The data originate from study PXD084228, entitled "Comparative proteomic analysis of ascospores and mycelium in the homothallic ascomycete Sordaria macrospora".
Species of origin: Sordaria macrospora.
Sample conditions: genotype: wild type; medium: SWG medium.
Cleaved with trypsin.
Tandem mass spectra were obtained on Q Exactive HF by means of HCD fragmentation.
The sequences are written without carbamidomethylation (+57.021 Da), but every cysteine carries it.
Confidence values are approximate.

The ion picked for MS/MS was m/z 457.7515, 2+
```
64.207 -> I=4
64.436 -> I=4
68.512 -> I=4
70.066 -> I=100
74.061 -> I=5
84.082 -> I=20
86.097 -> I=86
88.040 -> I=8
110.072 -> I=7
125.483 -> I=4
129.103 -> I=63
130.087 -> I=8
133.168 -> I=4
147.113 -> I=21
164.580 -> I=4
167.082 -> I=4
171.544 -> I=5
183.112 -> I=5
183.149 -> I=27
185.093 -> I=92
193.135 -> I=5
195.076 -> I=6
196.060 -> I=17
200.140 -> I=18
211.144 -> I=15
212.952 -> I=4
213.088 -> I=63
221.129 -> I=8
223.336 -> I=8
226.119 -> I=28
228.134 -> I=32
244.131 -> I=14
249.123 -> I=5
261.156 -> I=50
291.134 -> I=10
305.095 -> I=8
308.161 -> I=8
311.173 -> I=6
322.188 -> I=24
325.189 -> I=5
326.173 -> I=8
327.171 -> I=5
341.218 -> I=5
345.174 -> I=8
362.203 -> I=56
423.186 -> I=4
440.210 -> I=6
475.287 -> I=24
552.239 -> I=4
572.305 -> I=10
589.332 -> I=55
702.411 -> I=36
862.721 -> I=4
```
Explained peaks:
147.113: y(1)
261.156: y(2)
362.203: y(3)
475.287: y(4)
589.332: y(5)
702.411: y(6)
213.088: b(2)
326.173: b(3)
440.210: b(4)
129.103: y(1)-H2O
130.087: y(1)-NH3
244.131: y(2)-NH3
345.174: y(3)-NH3
572.305: y(5)-NH3
195.076: b(2)-H2O
308.161: b(3)-H2O
423.186: b(4)-NH3
88.040: a(1)
185.093: a(2)
183.149: PL-CO internal
200.140: LN-CO internal
211.144: PL internal
228.134: LN internal
325.189: PLN internal
341.218: LNL internal
70.066: imm(P)
74.061: imm(T)
84.082: imm(K-NH3)
86.097: imm(L/I)
Rank 1: DPLNLTNK, almost certain
Calculated mass: 913.4869 Da; Explained intensity: 82%; Bonds covered: 6 of 7; Protein: Ribosomal eL28/Mak16 domain-containing protein (SMACR_07107, A0A8S8ZJB6); Species: Sordaria macrospora; Precursor neutral mass: 913.488 Da; Order taken from the database: D1-P2